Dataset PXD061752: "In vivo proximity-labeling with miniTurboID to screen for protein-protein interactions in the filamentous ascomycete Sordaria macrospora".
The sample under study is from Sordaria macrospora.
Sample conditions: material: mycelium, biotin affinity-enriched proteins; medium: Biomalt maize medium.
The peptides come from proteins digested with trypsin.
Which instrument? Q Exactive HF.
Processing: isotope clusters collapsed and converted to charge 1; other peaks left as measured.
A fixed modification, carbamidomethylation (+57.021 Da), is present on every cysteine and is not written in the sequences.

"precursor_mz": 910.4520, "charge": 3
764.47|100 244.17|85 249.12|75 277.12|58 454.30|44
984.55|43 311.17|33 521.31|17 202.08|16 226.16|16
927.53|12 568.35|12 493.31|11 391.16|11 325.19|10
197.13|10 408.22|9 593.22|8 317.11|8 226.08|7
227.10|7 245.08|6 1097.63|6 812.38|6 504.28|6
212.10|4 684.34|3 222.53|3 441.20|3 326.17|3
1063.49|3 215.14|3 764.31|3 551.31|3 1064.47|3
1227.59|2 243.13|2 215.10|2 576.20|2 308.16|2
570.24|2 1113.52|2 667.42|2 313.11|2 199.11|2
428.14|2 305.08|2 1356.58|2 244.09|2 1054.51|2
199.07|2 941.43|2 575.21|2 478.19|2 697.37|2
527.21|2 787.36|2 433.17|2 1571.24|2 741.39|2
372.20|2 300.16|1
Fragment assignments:
  244.17 y(2) +PK
  454.30 y(4) +PL
  568.35 y(5) +N
  667.42 y(6) +V
  764.47 y(7) +P
  927.53 y(8) +Y
  984.55 y(9) +G
  1097.63 y(10) +L
  277.12 b(2) +FE
  391.16 b(3) +N
  478.19 b(4) +S
  593.22 b(5) +D
  1063.49 b(9)
  226.16 y(2)-H2O
  551.31 y(5)-NH3
  575.21 b(5)-H2O
  576.20 b(5)-NH3
  249.12 a(2)
  197.13 int PV
  199.11 int PE-CO
  202.08 int NS
  212.10 int NP
  215.10 int DV
  215.14 int EL-CO
  226.08 int EN-H2O
  227.10 int PE
  243.13 int EL
  244.09 int EN
  245.08 int DE
  300.16 int ELG
  308.16 int PEV-H2O
  311.17 int PVN
  317.11 int NSD
  325.19 int NPL
  326.17 int PEV
  372.20 int QSR
  408.22 int PVNP
  441.20 int PEVD
  521.31 int PVNPL
  570.24 int PEVDE
Peptide candidates:
- FENSDVQSRPEVDELGYPVNPLPK - near certain
Calculated monoisotopic mass: 2728.3344 Da
Explained intensity: 91%
From protein: PRO22 (pro22, A0A8S8ZZ05)
Protein's organism: Sordaria macrospora
Measured neutral mass: 2728.334 Da
Stretches of unproven order: F1-E2, V6-R9, P10-E14, P21-L22, P23-K24